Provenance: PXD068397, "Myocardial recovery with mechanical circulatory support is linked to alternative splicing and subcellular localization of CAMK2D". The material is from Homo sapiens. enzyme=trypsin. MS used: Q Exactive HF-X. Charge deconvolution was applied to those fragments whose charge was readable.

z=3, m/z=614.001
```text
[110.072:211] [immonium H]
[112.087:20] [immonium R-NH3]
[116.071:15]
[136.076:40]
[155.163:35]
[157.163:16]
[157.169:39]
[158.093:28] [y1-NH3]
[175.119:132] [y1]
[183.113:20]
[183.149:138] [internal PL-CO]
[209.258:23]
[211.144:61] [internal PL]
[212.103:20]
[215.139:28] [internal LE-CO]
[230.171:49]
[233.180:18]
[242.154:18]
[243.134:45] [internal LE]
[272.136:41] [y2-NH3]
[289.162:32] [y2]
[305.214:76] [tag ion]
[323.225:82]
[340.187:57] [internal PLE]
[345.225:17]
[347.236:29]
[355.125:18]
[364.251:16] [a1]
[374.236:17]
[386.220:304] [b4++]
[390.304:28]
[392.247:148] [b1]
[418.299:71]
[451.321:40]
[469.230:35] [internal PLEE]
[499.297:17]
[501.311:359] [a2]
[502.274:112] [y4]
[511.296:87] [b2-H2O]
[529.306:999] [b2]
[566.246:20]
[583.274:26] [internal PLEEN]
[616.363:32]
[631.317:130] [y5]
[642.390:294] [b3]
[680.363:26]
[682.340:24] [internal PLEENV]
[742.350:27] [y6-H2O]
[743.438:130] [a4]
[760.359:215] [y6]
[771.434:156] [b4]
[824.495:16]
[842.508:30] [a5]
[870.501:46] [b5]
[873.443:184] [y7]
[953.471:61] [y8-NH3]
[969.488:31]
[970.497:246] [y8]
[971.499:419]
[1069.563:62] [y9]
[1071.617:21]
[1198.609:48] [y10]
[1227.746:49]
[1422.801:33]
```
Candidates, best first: {"[TMTpro]-SHLEVPLEENVNR": "99%"}
Formula: C73[13C]7H131N21[15N]2O26
Backbone bonds with an ion: 11 of 12
Organism: Homo sapiens
Neutral mass: 1838.981 Da
Order taken from the database: N10-V11